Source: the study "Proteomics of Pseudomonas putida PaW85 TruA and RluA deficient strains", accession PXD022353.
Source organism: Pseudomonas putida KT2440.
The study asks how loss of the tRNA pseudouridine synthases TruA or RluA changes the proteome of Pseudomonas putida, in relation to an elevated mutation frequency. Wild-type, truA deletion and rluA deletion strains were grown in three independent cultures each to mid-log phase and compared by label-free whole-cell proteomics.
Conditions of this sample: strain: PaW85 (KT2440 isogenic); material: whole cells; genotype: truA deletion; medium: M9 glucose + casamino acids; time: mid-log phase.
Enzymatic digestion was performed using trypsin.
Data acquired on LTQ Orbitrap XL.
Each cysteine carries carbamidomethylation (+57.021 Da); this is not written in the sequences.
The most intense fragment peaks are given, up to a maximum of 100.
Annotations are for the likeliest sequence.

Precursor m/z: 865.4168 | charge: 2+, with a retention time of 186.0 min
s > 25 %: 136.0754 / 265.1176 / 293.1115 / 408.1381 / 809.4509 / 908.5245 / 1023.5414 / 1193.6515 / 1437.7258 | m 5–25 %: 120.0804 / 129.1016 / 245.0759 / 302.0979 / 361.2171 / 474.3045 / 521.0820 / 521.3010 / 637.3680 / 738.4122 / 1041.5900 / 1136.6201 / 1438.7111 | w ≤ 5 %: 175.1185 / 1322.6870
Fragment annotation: 136.08 immonium Y, 175.12 y1, 245.08 ED internal, 265.12 a2, 293.11 b2, 302.10 DEG internal, 361.22 y3, 408.14 b3, 474.30 y4, 637.37 y5, 738.41 y6, 809.45 y7, 908.52 y8, 1023.54 y9, 1136.62 y10, 1193.65 y11, 1322.69 y12, 1437.73 y13
Assignment: YEDEGIDVATYLSVR
Confidence: 0.99
Theoretical neutral mass: 1728.8206 Da; Backbone bonds with an ion: 12 of 14; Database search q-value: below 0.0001; Protein match: Glycine--tRNA ligase beta subunit (glyS, Q88RR9); Taxon: Pseudomonas putida